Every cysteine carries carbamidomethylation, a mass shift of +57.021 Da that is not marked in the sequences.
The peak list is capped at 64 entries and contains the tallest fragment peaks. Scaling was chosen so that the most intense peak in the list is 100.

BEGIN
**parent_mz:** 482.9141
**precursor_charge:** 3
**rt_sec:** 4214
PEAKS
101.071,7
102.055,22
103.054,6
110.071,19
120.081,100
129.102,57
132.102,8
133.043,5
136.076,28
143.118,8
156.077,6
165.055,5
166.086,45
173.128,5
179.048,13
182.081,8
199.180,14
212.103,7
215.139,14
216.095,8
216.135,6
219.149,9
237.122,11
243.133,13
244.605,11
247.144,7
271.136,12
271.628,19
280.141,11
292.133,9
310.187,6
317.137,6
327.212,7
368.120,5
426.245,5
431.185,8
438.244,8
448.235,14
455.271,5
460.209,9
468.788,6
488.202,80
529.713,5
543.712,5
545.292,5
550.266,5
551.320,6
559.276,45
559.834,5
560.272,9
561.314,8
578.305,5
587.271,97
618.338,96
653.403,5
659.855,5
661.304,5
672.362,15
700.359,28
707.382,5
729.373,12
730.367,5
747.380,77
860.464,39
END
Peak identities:
179.048 y1 +C
292.133 y2 +I
448.235 y3 +R
561.314 y4 +I
618.338 y5 +G
747.380 y6 +E
860.464 y7 +L
317.137 b2 +RC
431.185 b3 +N
216.095 b3^2+
488.202 b4 +G
244.605 b4^2+
587.271 b5 +V
700.359 b6 +L
578.305 b10^2+
729.373 y6-H2O
460.209 a4
559.276 a5
672.362 a6
215.139 int(LE-CO)
243.133 int(LE)
327.212 int(GIR)
102.055 immonium E
133.043 immonium C(cam)
Interpretation: RCNGVLEGIRIC (confidence 99%)
PTMs: only the fixed ones
Chemical formula: C58H103N21O18S2
Theoretical neutral mass: 1445.7231 Da
Precursor mass error: -1.8 ppm
Share of listed intensity explained: 56%
Backbone bonds with an ion: 10 of 11
Measured neutral mass: 1445.720 Da
Specificity: one end was not made by the enzyme
Order not fixed by the main ion series: R1-C2

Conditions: Species sampled: Homo sapiens. Sample details: material: prefrontal cortex, sarkosyl-insoluble filament extract; clinical group: FTLD-TDP type C; extract: sarkosyl-insoluble, chymotrypsin digest; fraction: 4. The enzyme used for digestion was chymotrypsin. Data were collected with HCD fragmentation on Q Exactive Plus.